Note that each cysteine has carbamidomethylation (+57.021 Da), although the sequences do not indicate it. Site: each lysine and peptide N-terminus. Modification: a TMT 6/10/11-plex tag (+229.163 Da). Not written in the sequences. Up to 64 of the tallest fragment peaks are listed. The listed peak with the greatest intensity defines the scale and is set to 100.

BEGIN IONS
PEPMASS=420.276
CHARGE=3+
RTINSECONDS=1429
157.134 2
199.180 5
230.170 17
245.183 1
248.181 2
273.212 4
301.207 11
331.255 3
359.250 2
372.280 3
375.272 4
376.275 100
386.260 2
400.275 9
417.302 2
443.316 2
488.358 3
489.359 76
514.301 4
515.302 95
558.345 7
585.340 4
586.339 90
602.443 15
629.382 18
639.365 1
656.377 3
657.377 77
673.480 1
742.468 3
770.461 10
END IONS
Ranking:
- AVDAALIK (confidence 0.99)
Formula: C52[13C]8H105N11[15N]2O15; Calculated mass: 1257.8062 Da; Intensity explained: 94%; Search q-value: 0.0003; Measured neutral mass: 1257.806 Da; Stretches of unproven order: none
Peak annotations: 376.275 y1, 489.359 y2, 245.183 y2++, 602.443 y3, 673.480 y4, 301.207 b1, 400.275 b2, 515.302 b3, 586.339 b4, 657.377 b5, 770.461 b6, 359.250 y1-NH3, 639.365 b5-H2O, 273.212 a1, 372.280 a2, 558.345 a4, 629.382 a5, 742.468 a6, 230.170 cleaved tag

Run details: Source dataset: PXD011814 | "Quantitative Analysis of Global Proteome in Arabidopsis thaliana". The origin of the sample is Arabidopsis thaliana. Proteins were subjected to digestion with trypsin. Note that the data were acquired on Q Exactive with HCD fragmentation.